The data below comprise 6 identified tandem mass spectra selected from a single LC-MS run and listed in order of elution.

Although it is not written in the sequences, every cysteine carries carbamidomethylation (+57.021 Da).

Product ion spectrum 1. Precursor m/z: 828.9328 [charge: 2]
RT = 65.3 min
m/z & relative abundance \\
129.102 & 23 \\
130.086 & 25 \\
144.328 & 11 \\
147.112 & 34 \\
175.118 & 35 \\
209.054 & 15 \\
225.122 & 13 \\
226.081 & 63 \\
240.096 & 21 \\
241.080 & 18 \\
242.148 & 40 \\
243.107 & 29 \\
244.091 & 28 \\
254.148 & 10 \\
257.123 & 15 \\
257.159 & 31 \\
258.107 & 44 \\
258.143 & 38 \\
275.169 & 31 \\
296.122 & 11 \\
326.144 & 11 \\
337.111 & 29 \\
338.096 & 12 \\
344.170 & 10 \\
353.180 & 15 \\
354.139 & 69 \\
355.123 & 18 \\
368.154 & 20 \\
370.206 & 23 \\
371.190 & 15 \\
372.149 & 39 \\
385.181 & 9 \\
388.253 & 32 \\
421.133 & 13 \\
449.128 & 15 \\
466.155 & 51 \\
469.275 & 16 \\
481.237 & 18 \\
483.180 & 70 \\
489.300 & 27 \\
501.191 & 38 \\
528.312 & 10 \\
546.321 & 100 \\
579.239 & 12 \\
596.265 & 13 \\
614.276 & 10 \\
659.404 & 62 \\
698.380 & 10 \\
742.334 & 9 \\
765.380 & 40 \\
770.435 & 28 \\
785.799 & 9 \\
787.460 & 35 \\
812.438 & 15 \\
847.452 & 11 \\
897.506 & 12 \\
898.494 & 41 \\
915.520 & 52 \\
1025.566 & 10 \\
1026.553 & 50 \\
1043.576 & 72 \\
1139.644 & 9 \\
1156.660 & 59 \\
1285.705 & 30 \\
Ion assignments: 147.112 is y1; 275.169 is y2; 388.253 is y3; 489.300 is y4; 546.321 is y5; 659.404 is y6; 787.460 is y7; 915.520 is y8; 1043.576 is y9; 1156.660 is y10; 1285.705 is y11; 244.091 is b2; 372.149 is b3; 501.191 is b4; 614.276 is b5; 742.334 is b6; 129.102 is y1-H2O; 130.086 is y1-NH3; 257.159 is y2-H2O; 258.143 is y2-NH3; 528.312 is y5-H2O; 770.435 is y7-NH3; 897.506 is y8-H2O; 898.494 is y8-NH3; 1025.566 is y9-H2O; 1026.553 is y9-NH3; 1139.644 is y10-NH3; 698.380 is y12-H2O++; 226.081 is b2-H2O; 354.139 is b3-H2O; 355.123 is b3-NH3; 483.180 is b4-H2O; 596.265 is b5-H2O; 240.096 is internal-QE-H2O; 242.148 is internal-LQ; 243.107 is internal-NQ; 257.123 is internal-QQ; 258.107 is internal-QE; 353.180 is internal-QEL-H2O; 370.206 is internal-LQQ; 371.190 is internal-QEL; 385.181 is internal-QQQ
Peptide call: ENQELQQQLGTLQK 99%
Chemical formula: C69H117N21O26 | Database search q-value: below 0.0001

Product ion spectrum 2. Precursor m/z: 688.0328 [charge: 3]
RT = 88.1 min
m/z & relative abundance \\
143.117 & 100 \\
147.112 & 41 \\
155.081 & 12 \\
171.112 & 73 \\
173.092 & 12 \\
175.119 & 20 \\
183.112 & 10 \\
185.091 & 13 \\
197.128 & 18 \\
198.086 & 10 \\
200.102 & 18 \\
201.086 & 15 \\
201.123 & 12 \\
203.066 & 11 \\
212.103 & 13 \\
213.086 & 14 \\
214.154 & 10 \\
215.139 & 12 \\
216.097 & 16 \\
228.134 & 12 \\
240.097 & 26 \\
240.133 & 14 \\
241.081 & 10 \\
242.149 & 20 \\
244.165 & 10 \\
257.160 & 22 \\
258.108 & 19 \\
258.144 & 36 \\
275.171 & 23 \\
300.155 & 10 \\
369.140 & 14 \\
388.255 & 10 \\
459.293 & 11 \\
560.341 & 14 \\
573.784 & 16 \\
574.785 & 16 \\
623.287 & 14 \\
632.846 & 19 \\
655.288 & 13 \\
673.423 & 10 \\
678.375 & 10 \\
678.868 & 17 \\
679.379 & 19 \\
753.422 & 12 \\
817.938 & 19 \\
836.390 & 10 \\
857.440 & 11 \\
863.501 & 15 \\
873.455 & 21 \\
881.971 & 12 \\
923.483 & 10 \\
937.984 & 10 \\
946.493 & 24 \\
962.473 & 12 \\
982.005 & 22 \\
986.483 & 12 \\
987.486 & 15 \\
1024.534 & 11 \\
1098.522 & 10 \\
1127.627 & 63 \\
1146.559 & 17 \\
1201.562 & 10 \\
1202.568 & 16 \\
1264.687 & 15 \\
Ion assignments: 147.112 is y1; 275.171 is y2; 388.255 is y3; 459.293 is y4; 560.341 is y5; 673.423 is y6; 1127.627 is y10; 1264.687 is y11; 632.846 is y11++; 753.422 is y13++; 817.938 is y14++; 881.971 is y15++; 946.493 is y16++; 982.005 is y17++; 171.112 is b2; 300.155 is b3; 257.160 is y2-H2O; 258.144 is y2-NH3; 873.455 is y15-NH3++; 937.984 is y16-NH3++; 143.117 is a2; 155.081 is internal-TA-H2O; 173.092 is internal-TA; 185.091 is internal-PD-CO; 197.128 is internal-LT-H2O; 201.086 is internal-AE; 213.086 is internal-PD; 214.154 is internal-LQ-CO; 215.139 is internal-LT; 240.097 is internal-EQ-H2O; 242.149 is internal-LQ; 258.108 is internal-EQ
Peptide call: VAEQELQHPDLELTAIQK 99%
Chemical formula: C90H148N24O31 | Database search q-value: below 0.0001

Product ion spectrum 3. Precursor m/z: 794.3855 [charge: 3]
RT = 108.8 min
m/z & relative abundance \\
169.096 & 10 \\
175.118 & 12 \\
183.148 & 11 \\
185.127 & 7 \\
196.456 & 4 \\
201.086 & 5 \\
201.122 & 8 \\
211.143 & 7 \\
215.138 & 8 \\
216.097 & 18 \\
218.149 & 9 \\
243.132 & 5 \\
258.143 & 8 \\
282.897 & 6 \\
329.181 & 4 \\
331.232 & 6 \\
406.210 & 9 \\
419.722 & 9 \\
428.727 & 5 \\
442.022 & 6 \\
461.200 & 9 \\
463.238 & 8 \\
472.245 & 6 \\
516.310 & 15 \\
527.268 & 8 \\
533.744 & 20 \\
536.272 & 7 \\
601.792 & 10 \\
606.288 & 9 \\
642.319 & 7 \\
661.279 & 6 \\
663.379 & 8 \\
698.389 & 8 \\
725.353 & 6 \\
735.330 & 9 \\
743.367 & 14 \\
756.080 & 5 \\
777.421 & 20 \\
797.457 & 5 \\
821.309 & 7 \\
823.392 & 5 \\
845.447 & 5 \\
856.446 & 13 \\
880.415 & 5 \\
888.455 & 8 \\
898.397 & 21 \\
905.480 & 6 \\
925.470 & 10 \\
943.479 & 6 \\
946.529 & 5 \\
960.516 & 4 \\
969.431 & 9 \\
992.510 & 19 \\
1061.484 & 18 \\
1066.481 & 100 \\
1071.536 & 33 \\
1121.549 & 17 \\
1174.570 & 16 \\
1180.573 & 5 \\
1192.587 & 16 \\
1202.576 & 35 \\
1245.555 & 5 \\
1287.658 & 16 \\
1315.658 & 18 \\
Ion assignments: 406.210 is y3; 606.288 is y5; 735.330 is y6; 1066.481 is y9; 533.744 is y9++; 201.086 is b2; 642.319 is b6; 743.367 is b7; 856.446 is b8; 428.727 is b8++; 943.479 is b9; 472.245 is b9++; 1071.536 is b10; 536.272 is b10++; 1202.576 is b11; 601.792 is b11++; 1315.658 is b12; 725.353 is b7-H2O; 419.722 is b8-H2O++; 925.470 is b9-H2O; 463.238 is b9-H2O++; 527.268 is b10-H2O++; 1287.658 is a12; 201.122 is internal-VT; 215.138 is internal-TL; 216.097 is internal-SQ; 329.181 is internal-LSQ; 461.200 is internal-P(ox)AFE; 661.279 is internal-P(ox)AFEAE
Peptide call: AERGEVTLSQMIP(ox)AFEAECVK 99%
Chemical formula: C101H165N27O35S2

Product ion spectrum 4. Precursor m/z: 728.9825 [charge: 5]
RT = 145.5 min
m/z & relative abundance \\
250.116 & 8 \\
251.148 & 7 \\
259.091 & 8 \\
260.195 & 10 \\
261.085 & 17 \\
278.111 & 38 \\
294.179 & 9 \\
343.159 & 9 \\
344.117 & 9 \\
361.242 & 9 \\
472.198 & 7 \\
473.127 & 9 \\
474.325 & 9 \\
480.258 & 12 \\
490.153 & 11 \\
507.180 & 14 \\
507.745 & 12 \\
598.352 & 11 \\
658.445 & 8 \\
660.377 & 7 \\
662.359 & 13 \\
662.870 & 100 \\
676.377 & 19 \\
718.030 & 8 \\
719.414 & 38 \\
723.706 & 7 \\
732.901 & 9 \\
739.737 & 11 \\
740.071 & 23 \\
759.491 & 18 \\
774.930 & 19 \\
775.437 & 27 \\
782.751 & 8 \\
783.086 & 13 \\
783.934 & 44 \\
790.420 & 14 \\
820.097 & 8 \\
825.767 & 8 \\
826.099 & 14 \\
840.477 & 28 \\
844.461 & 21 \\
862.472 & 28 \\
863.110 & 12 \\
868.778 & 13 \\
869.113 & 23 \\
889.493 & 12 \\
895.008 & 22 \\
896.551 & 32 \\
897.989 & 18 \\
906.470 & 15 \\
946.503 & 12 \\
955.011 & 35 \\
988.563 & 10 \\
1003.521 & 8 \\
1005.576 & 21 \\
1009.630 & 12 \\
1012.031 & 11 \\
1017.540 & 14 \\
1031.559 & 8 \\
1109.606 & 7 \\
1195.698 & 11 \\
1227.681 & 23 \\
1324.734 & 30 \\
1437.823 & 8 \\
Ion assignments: 1005.576 is y9; 732.901 is y13++; 895.008 is y16++; 739.737 is y20+++; 782.751 is y21+++; 825.767 is y22+++; 868.778 is y23+++; 906.470 is y24+++; 740.071 is y20+++ isotope; 783.086 is y21+++ isotope; 826.099 is y22+++ isotope; 869.113 is y23+++ isotope
Peptide call: GFSFIASTLLEEEGLEEPVKPQPHPVVQQLHGK 90%
Chemical formula: C166H258N42O50 | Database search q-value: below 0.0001

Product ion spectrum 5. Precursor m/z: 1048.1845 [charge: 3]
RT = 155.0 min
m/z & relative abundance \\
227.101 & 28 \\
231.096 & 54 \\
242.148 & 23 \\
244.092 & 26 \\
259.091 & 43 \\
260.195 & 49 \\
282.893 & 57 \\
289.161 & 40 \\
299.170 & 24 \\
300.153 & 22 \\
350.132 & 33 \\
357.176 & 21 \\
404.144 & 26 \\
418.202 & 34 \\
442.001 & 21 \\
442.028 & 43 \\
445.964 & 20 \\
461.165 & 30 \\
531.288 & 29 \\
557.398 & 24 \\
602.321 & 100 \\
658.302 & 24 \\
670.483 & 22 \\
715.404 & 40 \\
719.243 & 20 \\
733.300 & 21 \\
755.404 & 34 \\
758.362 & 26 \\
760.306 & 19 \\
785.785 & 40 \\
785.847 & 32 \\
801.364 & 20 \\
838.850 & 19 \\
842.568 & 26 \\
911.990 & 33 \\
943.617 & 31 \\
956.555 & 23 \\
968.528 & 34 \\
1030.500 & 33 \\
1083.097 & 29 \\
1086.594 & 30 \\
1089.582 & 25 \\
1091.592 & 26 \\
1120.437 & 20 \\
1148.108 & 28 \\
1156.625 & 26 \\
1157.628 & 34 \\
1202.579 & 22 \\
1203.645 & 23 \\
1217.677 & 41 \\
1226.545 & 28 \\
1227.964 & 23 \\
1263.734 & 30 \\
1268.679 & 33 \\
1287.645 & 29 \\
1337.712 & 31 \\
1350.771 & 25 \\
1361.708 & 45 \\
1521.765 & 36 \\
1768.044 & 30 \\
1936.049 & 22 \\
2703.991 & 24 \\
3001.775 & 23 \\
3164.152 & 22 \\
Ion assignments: 260.195 is y2; 557.398 is y5; 670.483 is y6; 842.568 is y8; 943.617 is y9; 911.990 is y17++; 1936.049 is y18; 968.528 is y18++; 1203.645 is y22++; 259.091 is b2; 404.144 is b3-H2O; 461.165 is b4-H2O; 719.243 is b6-H2O; 231.096 is a2; 350.132 is internal-EYG
Peptide call: EEYGEELEDIIKDETSGDFTTALLALLK 90%
Chemical formula: C139H220N30O52 | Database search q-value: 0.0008

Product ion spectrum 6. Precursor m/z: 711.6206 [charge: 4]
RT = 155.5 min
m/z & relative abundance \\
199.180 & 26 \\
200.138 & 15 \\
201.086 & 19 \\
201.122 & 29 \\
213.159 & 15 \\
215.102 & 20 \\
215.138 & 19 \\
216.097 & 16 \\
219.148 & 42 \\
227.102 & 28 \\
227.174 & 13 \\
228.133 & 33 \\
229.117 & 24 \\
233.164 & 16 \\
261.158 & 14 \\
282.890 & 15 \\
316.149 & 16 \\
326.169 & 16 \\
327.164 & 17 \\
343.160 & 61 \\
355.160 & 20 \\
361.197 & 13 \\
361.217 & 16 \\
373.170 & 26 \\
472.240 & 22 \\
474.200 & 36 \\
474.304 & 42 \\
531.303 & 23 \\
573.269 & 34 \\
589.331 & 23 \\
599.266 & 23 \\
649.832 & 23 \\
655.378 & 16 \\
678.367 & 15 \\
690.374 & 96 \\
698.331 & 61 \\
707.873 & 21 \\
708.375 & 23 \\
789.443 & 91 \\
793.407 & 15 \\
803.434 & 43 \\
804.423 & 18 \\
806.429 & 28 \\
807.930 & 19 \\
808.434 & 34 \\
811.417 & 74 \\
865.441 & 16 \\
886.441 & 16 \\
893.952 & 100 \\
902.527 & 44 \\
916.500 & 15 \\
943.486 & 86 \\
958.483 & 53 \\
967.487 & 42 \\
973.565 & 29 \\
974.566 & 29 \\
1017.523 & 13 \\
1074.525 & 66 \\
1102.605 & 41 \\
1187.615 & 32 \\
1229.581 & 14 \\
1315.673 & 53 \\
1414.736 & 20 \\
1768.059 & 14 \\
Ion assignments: 361.197 is y2; 531.303 is y4; 678.367 is y5; 806.429 is y6; 943.486 is y7; 1074.525 is y8; 1187.615 is y9; 1315.673 is y10; 1414.736 is y11; 707.873 is y11++; 807.930 is y13++; 865.441 is y14++; 893.952 is y15++; 373.170 is b3; 599.266 is b5; 698.331 is b6; 811.417 is b7; 958.483 is b8; 649.832 is y10-NH3++; 227.102 is b2-NH3; 355.160 is b3-H2O; 793.407 is b7-H2O; 200.138 is internal-VQ-CO; 201.122 is internal-SL; 213.159 is internal-VL; 228.133 is internal-VQ; 229.117 is internal-EV; 233.164 is internal-LF-CO; 261.158 is internal-LF; 316.149 is internal-DSL; 326.169 is internal-PEV; 708.375 is y11++ isotope; 808.434 is y13++ isotope
Peptide call: DKEPEVLFVGDSLVQLMHQFGIWR 99%
Chemical formula: C131H199N33O36S | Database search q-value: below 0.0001
Another precursor seems to contribute: DVQMVQSQIEAIVTDLVSR, 3+, precursor 711.04. Ions: 215.102 is b2; 343.160 is b3; 361.217 is y3; 474.200 is b4; 474.304 is y4; 573.269 is b5; 589.331 is y5; 690.374 is y6; 789.443 is y7; 902.527 is y8; 973.565 is y9; 1102.605 is y10; 1229.581 is b11

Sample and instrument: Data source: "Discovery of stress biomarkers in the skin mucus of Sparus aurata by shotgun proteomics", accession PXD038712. Organism of origin: Sparus aurata. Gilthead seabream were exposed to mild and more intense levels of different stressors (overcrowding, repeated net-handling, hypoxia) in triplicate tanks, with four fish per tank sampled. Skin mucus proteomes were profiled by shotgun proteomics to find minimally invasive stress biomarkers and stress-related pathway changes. Digest: trypsin. Instrument for these spectra: Q Exactive.